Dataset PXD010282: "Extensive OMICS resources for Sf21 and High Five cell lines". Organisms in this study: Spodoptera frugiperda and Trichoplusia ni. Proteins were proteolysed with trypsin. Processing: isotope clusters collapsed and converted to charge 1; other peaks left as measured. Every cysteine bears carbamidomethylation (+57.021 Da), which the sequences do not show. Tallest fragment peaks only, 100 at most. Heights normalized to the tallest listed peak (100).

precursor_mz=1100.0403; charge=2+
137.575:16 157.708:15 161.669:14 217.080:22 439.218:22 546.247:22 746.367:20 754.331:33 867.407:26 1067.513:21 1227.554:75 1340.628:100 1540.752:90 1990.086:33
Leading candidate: LTDDTISLICSLLDEAYEK
How sure: near certain
Chemical formula: C95H155N21O36S
Monoisotopic mass: 2198.0664 Da
Explained intensity: 85%
Cleavages seen: 9 of 18
Source protein: Serine palmitoyltransferase 1 (LOC113498039, A0A7E5VZE6)
Location: 422-440
Ion assignments:
internal-TD 217.08
y3 439.22
b5 546.25
b7 746.37
y6 754.33
y7 867.41
y9 1067.51
y10 1227.55
y11 1340.63
y13 1540.75